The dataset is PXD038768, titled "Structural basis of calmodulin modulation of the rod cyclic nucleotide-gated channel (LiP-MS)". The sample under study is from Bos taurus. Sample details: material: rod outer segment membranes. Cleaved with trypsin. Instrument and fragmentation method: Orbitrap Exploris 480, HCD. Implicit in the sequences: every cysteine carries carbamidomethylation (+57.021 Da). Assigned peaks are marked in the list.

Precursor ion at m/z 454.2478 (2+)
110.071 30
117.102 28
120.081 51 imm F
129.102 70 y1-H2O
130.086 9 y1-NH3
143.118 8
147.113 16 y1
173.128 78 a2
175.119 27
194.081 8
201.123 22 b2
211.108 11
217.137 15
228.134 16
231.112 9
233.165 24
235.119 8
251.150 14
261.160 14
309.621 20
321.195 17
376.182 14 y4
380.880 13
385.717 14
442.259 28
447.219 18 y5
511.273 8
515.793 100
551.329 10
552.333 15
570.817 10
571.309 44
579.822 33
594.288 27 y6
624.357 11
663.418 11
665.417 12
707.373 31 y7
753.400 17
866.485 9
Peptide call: SIIFAGGDK, 99%
Mods: none
Chemical formula: C41H66N10O13
Explained intensity: 36%
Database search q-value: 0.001
Protein match: Neuronal growth regulator 1 (NEGR1, A0A3Q1MKY1)
Position in protein: 76-84
Protein's organism: Bos taurus
Cleavage: one end was not made by the enzyme
Order not shown by the fragments: S1-I2, G6-D8